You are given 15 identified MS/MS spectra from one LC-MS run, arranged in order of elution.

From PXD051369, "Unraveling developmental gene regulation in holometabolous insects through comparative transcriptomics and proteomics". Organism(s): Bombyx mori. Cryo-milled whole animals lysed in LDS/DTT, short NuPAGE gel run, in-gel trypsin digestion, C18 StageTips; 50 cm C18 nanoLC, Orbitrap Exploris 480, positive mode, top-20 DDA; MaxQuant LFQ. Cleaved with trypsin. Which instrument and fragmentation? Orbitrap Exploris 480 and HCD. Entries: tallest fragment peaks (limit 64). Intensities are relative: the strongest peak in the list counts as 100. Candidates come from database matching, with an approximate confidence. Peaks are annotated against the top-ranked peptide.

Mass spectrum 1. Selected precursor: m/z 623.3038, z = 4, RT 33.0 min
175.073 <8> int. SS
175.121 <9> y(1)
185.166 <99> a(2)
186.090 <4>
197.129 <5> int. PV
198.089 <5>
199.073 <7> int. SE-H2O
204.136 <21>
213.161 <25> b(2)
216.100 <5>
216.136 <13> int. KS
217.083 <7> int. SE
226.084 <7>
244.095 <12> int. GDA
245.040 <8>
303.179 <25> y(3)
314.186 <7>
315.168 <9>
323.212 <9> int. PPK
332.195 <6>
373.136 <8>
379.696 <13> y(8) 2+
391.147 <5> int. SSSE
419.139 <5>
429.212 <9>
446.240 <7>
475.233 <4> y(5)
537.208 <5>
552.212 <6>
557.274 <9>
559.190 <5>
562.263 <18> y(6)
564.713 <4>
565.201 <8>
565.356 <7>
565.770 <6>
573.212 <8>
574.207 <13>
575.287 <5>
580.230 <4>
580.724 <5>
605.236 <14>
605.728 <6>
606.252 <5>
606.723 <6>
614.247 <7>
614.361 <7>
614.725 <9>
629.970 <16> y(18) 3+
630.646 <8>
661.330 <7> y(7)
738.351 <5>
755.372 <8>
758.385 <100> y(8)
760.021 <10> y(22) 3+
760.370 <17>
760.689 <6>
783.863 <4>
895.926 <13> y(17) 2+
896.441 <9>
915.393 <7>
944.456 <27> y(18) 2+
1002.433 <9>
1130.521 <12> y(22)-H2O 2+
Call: LVSSSEPPKSESEC[Carbamidomethyl]SKPVSGDAGR
How sure: fairly confident
PTMs: carbamidomethylation on C14
Formula: C101H168N30O41S
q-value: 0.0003

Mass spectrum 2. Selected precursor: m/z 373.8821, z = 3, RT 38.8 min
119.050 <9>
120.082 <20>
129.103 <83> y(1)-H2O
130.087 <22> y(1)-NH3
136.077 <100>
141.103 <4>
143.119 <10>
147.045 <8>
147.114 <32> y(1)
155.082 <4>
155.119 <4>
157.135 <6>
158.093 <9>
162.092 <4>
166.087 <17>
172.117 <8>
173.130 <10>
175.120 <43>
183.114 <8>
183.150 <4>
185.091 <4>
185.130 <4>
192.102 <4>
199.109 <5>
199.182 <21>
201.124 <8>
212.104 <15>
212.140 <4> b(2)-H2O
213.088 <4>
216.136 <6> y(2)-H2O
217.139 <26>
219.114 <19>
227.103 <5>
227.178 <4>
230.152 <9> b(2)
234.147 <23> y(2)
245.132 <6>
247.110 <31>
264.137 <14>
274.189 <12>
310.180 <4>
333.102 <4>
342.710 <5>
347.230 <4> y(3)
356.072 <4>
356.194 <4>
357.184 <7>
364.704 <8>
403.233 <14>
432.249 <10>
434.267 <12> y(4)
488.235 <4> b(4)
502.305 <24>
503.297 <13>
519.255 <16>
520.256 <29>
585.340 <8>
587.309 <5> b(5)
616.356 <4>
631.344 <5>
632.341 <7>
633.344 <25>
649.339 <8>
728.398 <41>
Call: TKEEVVSLSK
How sure: fairly confident
PTMs: none
Formula: C48H86N12O18
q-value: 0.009
Protein match: Trifunctional enzyme subunit alpha, mitochondrial (692820, Q2F686)

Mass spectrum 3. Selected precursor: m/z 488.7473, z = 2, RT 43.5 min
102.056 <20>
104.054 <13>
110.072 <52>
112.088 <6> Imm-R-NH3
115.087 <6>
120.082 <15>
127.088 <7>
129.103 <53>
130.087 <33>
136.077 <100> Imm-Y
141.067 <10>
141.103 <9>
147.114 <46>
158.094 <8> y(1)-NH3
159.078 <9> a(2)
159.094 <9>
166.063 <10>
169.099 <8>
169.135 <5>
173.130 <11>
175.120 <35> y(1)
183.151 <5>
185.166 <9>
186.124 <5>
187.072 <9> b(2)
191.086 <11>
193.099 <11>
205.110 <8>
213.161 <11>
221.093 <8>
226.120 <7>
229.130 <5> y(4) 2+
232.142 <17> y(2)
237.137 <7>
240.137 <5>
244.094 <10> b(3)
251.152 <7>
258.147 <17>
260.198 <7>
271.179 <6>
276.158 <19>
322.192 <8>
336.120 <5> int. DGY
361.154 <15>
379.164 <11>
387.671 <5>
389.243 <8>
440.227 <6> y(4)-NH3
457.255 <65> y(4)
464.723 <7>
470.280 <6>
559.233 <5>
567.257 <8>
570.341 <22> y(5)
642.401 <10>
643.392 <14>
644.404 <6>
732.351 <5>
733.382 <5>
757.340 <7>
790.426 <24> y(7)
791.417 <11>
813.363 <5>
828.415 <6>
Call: ADGYLPQGR
How sure: confident
PTMs: none
Formula: C42H65N13O14
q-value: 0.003

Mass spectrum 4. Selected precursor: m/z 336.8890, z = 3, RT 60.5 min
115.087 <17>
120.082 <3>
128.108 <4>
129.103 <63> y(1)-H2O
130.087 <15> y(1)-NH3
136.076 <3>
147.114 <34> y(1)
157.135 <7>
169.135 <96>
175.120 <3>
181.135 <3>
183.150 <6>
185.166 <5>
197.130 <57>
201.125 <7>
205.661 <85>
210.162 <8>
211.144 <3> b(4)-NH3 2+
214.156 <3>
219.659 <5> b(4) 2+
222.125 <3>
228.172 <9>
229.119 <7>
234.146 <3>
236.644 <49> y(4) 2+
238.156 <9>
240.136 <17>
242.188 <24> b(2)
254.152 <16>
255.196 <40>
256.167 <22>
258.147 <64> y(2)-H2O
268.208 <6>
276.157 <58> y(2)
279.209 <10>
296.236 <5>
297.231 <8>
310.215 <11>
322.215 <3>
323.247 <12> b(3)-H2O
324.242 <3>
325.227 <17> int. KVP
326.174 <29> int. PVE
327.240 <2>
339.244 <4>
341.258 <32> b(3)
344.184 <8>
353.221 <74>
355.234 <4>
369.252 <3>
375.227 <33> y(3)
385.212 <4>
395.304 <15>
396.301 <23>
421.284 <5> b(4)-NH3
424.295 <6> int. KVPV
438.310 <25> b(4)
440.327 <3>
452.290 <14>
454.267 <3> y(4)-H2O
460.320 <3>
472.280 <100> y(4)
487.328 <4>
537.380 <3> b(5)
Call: IKVPVPVEK
How sure: confident
PTMs: none
Formula: C48H85N11O12
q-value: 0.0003

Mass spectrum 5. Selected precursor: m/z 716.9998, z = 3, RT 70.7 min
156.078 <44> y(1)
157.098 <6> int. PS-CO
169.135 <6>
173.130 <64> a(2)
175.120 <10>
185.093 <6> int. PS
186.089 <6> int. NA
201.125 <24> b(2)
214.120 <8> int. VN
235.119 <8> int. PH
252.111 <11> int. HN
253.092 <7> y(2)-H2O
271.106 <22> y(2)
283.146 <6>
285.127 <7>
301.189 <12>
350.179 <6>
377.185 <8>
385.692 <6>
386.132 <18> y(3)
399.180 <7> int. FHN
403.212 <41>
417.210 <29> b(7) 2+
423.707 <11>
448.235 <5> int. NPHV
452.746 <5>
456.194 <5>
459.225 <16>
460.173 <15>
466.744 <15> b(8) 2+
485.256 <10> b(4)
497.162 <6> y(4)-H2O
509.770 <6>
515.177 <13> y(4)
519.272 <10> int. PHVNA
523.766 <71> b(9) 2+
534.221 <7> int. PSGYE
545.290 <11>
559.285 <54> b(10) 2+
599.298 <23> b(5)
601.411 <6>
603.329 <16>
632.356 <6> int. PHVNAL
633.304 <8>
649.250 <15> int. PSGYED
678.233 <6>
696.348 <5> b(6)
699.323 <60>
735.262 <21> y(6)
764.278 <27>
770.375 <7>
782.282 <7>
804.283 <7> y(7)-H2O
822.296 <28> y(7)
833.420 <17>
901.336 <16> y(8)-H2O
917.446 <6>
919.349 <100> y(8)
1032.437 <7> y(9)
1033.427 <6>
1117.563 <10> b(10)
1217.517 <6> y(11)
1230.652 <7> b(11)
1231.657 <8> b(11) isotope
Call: SLFHNPHVNALPSGYEDDH
How sure: confident
PTMs: none
Formula: C95H133N27O31
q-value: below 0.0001
Protein match: Cytochrome c oxidase subunit (A9XIJ9)

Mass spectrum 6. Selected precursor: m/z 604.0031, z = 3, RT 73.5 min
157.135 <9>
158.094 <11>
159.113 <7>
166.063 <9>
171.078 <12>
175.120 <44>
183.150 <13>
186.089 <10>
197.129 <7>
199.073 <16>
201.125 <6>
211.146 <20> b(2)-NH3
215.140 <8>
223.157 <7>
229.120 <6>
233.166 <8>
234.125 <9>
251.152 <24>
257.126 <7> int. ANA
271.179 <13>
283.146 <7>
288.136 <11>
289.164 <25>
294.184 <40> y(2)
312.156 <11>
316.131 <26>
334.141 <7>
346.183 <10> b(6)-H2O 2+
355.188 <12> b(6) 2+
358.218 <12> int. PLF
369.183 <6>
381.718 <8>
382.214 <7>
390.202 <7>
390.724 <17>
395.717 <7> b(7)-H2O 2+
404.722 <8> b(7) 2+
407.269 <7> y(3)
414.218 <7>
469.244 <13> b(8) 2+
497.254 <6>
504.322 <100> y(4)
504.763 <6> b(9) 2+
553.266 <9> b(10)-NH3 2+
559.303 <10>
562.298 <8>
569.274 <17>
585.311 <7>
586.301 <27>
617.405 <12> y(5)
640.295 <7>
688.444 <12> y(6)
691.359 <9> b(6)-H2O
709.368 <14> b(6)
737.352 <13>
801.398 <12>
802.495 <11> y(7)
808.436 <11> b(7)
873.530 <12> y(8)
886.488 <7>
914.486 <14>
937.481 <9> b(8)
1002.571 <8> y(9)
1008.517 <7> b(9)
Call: KVHEQSVEANAIPLFK
How sure: confident
PTMs: none
Formula: C82H132N22O24
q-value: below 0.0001
Protein match: Uncharacterized protein (A0A8R1WF36)

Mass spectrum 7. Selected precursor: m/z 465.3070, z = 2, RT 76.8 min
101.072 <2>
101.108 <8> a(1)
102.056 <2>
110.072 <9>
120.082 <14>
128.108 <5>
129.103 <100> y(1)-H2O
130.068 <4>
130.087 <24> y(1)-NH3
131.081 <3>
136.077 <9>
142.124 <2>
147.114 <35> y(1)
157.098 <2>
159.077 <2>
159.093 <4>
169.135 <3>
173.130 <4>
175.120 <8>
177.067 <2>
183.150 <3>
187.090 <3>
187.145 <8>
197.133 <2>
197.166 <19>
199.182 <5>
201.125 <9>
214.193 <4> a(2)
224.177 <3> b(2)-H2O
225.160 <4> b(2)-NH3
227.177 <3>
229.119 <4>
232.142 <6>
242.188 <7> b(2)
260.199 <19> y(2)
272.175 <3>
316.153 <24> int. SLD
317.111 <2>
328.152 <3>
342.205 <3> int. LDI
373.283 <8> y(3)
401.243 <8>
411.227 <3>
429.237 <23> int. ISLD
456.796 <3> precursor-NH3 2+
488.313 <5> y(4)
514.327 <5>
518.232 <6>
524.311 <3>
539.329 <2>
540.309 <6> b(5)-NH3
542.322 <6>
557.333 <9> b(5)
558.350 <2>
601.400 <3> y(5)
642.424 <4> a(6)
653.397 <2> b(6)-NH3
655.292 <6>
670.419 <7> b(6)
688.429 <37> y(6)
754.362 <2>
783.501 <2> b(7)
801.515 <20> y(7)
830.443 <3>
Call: KISLDILK
How sure: fairly confident
Competing matches: KLSLDLLK, doubtful
Leucine and isoleucine cannot be told apart here.
PTMs: none
Formula: C43H80N10O12
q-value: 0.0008

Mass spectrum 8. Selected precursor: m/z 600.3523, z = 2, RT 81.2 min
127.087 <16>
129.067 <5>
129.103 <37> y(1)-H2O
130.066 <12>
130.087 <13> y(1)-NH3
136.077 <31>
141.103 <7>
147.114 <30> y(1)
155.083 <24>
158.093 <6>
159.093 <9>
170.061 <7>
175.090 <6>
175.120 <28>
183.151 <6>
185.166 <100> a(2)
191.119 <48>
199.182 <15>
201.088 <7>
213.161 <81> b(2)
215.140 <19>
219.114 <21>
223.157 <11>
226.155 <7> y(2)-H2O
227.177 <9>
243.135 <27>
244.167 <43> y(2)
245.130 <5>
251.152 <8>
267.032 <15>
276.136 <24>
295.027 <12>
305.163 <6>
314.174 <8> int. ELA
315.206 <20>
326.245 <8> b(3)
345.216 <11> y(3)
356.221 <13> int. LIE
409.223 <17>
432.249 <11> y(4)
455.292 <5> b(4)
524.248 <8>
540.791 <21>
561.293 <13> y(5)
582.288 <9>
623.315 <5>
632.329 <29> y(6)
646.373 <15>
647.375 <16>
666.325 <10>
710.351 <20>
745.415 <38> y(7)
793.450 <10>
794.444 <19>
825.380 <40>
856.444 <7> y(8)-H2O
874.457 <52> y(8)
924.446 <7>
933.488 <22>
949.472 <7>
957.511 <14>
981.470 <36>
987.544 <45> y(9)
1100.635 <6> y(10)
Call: VLIELAESTPK
How sure: confident
PTMs: none
Formula: C54H94N12O18
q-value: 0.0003
Protein match: TOG domain-containing protein (A0A8R2M1S6)

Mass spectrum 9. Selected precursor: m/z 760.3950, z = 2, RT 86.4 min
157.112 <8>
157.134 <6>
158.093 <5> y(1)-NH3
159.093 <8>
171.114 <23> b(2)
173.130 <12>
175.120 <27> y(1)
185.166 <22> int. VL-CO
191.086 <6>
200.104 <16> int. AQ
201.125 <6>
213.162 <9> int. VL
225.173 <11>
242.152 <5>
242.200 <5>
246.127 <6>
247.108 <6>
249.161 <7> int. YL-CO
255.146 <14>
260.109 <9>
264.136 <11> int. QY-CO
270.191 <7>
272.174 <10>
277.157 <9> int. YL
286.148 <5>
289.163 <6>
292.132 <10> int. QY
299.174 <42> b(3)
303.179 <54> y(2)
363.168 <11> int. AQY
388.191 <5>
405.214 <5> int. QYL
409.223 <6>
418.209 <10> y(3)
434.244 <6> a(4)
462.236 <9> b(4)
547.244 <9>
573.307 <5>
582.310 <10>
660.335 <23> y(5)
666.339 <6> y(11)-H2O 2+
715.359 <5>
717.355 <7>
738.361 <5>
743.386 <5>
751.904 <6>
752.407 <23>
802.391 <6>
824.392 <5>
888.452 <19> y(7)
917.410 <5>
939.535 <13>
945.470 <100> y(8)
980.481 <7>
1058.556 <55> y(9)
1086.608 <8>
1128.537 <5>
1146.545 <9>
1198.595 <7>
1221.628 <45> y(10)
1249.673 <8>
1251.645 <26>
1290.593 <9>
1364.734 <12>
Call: VAQYLGEVLEDQR
How sure: confident
PTMs: none
Formula: C66H106N18O23
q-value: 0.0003
Protein match: V-type proton ATPase subunit C (692828, Q2F673)

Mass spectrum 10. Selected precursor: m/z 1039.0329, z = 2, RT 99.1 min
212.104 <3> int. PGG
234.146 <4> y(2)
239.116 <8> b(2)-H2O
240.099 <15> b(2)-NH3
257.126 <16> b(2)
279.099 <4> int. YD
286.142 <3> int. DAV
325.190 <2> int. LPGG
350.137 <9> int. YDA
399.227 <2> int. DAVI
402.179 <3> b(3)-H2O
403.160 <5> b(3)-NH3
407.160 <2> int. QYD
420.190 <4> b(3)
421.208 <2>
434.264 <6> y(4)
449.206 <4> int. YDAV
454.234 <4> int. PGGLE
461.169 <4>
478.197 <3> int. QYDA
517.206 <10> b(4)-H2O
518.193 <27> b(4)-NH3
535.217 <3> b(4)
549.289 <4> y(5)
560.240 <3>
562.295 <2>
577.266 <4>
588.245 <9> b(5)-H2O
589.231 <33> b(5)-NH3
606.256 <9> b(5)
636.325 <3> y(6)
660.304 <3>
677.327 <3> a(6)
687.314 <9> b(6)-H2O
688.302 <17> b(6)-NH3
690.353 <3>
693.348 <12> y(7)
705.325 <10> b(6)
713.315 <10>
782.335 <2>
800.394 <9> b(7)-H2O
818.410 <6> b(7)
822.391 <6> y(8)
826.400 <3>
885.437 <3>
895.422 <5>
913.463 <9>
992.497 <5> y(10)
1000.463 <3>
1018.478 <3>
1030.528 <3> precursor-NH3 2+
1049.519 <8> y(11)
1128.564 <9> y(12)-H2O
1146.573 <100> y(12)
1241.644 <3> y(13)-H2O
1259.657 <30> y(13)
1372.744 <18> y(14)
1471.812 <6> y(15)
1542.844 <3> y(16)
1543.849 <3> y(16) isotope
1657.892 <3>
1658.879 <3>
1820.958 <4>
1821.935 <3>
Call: QQYDAVILPGGLEGSDSLSK
How sure: confident
PTMs: none
Formula: C90H145N23O33
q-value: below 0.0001
Protein match: DJ-1/PfpI domain-containing protein (100422789, A0A8R2GA95)

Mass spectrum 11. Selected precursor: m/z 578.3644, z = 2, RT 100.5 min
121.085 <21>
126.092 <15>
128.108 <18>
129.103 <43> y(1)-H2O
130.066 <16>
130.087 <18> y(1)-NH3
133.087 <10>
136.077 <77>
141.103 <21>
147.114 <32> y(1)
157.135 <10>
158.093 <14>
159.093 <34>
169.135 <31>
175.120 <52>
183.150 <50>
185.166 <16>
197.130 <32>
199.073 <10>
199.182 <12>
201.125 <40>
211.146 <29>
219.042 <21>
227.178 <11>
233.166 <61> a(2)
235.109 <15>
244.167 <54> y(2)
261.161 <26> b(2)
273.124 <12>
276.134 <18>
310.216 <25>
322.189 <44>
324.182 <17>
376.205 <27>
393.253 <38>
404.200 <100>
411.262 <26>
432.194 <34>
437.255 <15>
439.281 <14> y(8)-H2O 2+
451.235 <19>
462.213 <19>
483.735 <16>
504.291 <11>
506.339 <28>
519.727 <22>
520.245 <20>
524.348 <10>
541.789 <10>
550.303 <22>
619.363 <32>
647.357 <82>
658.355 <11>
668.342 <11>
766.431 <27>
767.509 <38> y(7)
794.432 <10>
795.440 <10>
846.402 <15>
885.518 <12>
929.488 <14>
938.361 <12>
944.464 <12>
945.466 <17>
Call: IFQPVITIPK
How sure: fairly confident
PTMs: none
Formula: C57H94N12O13
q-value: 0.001
Protein match: proline--tRNA ligase (A0A8R2AH75)

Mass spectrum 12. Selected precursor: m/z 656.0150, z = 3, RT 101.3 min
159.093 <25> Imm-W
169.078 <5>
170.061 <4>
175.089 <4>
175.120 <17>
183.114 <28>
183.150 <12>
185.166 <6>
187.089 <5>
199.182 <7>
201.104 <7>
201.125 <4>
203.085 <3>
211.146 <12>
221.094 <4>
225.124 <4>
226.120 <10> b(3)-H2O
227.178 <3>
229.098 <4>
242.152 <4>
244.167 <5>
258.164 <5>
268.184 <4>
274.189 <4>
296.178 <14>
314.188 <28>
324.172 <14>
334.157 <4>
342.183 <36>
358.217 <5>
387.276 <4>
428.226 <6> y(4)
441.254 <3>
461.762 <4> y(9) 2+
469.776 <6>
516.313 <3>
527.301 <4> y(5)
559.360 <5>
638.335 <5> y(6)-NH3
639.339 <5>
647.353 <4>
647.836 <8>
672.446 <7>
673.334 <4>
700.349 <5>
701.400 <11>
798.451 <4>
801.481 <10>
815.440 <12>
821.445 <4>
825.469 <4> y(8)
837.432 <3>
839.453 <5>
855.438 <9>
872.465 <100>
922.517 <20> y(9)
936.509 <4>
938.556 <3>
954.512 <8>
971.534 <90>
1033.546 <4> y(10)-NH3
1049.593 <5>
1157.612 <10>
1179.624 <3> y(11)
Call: GSVPLFWEQPGIQVGSHK
How sure: fairly confident
PTMs: none
Formula: C91H136N24O25
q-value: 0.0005
Protein match: phosphoinositide 5-phosphatase (A0A8R2HQL2)

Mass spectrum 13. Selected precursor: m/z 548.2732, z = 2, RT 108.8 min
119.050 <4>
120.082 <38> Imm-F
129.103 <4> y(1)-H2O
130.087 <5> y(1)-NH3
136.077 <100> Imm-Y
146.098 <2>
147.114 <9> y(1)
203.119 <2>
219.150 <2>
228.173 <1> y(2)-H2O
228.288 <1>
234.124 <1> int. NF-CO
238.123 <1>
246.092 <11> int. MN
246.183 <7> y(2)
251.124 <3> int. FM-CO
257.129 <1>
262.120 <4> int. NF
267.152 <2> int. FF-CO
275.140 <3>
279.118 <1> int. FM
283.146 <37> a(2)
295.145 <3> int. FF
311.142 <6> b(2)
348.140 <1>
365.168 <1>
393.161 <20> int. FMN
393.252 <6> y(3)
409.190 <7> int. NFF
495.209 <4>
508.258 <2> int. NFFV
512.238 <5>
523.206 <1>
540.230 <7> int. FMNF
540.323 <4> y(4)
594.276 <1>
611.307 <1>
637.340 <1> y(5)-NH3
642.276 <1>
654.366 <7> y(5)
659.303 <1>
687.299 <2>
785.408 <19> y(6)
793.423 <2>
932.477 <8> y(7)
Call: YFMNFFVK
How sure: confident
PTMs: none
Formula: C56H74N10O11S
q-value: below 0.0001

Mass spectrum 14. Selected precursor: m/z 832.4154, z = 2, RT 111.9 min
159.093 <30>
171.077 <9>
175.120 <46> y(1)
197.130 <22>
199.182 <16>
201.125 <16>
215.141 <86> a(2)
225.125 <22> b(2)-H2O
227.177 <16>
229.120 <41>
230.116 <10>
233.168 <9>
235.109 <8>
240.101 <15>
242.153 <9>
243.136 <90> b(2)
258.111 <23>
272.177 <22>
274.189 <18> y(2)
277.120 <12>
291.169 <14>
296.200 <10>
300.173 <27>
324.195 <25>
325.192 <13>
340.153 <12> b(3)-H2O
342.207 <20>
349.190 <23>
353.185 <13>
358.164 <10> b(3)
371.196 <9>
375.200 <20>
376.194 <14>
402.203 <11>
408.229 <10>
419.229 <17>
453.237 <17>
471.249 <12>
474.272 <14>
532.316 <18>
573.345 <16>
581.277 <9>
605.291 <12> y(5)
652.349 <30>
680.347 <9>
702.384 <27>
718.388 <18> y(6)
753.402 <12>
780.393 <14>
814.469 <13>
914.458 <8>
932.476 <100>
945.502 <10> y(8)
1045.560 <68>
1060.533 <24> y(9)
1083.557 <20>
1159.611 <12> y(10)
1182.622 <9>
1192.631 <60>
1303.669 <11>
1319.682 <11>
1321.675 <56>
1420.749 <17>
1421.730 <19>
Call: ELDFVDNLITDDVR
How sure: confident
PTMs: none
Formula: C72H114N18O27
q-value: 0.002
Protein match: Protein farnesyltransferase/geranylgeranyltransferase type-1 subunit alpha (FNTA, E2QC36)

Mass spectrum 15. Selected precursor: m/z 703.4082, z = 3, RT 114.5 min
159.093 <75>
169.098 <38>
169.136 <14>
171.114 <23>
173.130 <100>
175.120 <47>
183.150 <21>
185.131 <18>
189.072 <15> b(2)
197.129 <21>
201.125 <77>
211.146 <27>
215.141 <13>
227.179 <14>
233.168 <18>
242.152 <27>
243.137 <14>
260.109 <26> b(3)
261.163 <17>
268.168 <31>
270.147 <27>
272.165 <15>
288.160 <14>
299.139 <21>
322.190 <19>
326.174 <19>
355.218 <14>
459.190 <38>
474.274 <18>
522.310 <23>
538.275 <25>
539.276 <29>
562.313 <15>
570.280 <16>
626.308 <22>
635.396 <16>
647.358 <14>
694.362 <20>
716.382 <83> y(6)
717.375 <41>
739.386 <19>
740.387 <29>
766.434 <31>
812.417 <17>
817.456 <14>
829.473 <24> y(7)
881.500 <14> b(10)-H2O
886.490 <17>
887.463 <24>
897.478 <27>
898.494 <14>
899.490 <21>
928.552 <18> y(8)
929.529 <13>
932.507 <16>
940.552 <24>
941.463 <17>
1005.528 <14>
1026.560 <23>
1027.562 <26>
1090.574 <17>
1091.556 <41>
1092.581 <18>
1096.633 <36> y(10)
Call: GMAALALTGLLPAVLPNVC[Carbamidomethyl]VK
How sure: fairly confident
PTMs: carbamidomethylation on C19
Formula: C95H166N24O25S2
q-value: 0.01